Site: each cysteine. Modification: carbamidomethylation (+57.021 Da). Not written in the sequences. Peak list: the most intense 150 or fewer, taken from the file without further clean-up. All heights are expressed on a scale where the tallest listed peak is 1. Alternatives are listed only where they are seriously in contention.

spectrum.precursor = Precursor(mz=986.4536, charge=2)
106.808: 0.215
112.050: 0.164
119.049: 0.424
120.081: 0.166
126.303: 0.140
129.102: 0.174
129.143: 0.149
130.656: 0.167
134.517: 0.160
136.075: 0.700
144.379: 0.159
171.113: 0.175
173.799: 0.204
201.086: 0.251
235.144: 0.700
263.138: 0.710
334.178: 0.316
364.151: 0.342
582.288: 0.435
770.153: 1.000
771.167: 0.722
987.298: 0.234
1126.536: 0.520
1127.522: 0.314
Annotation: 129.102 = y1-H2O; 136.075 = Imm-Y; 171.113 = int LG; 201.086 = int AE; 235.144 = a2; 263.138 = b2; 334.178 = b3; 364.151 = int YAE; 582.288 = y5; 1126.536 = y11
Rank 1: VYAEYGYGDGTTLGYTNK (prob. 60%)
Observed mass: 1970.893 Da

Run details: Sample organism: Vibrio cholerae O1 biovar El Tor str. N16961. Membrane fractions of Vibrio cholerae wild type, a glpG deletion mutant and an rssP insertion mutant were compared by label-free proteomics. The aim was to find proteins that need the rhomboid proteases GlpG or RssP for membrane localization. Recorded for this sample: strain: N16961; material: membrane fraction; fraction: gel band 10. Protein cleavage by trypsin. Acquisition instrument: Orbitrap Fusion Lumos.